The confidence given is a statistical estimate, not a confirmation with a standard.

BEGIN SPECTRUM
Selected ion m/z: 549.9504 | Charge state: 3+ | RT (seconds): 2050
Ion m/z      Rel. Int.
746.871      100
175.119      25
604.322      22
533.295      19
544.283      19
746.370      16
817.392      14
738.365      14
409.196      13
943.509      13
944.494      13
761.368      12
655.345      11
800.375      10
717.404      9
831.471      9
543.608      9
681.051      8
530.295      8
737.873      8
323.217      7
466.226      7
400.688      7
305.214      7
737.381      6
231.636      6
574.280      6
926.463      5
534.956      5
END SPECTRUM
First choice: (tmtpro)-NNALNPEEMRR
Confidence in the match: 0.98
Chemical formula: C61[13C]7H115N21[15N]2O22S; Calculated monoisotopic mass: 1646.8483 Da; Mass error: -11.5 ppm; Bonds covered: 5 of 10; Precursor neutral mass: 1646.829 Da
Ions assigned:
y(1): 175.12
y(3)²⁺: 231.64
whole tag: 305.21
y(6)-NH3²⁺: 400.69
y(6)²⁺: 409.20
y(7)²⁺: 466.23
b(2): 533.30
parent-NH3³⁺: 544.28
y(4)-NH3: 574.28
b(10)²⁺: 737.38
y(6)-NH3: 800.38
y(6): 817.39
b(5): 831.47

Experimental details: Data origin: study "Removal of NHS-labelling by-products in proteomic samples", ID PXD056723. Organisms in this study: Homo sapiens and Bos taurus. The sample: strain: Expi293; material: cell line tryptic peptides; treatment: Tris quench. The proteins underwent trypsin digestion. The measurements used Orbitrap Ascend as the mass spectrometer and HCD for fragmentation.